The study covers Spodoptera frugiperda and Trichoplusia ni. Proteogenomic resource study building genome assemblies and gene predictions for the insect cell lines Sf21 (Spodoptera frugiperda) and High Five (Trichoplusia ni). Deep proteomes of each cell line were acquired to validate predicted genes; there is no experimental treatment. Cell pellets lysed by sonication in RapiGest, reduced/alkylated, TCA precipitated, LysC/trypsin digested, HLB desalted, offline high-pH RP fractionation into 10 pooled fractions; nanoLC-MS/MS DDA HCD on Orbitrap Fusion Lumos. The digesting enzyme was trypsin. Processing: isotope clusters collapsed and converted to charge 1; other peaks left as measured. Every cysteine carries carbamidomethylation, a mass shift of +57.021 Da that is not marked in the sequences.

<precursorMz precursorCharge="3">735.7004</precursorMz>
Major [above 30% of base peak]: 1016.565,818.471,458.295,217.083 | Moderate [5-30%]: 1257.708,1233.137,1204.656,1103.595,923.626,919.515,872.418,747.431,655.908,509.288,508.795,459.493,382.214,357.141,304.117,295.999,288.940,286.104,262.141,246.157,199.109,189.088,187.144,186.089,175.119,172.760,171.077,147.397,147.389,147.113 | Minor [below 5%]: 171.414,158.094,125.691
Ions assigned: y1+ +K at 147.113, y4+ +PTI at 458.295, y7+ +TST at 747.431, y8+ +A at 818.471, y9+ +T at 919.515, y10+ +P at 1016.565, y10++ at 508.795, y11+ +S at 1103.595, y12+ +T at 1204.656, b2+ +SE at 217.083, b3+ +S at 304.117, b3-H2O+ at 286.104, b4-H2O+ at 357.141, a2+ at 189.088, GQ-CO internal at 158.094, GQ internal at 186.089, PT internal at 199.109, PVGQ internal at 382.214
Peptide matches:
1) SESASSPVGQATSPTATSTPTIK | 90%
Chemical formula: C91H153N25O38; Calculated mass: 2204.0808 Da; Explained intensity: 74%; Backbone bonds with an ion: 10 of 22; Protein: Coronin (LOC113491793, A0A7E5V8Z5); Location: 629-651; Observed mass: 2204.079 Da; Residues the ladder does not order: S1-E2, A4-A11, T17-T19, P20-I22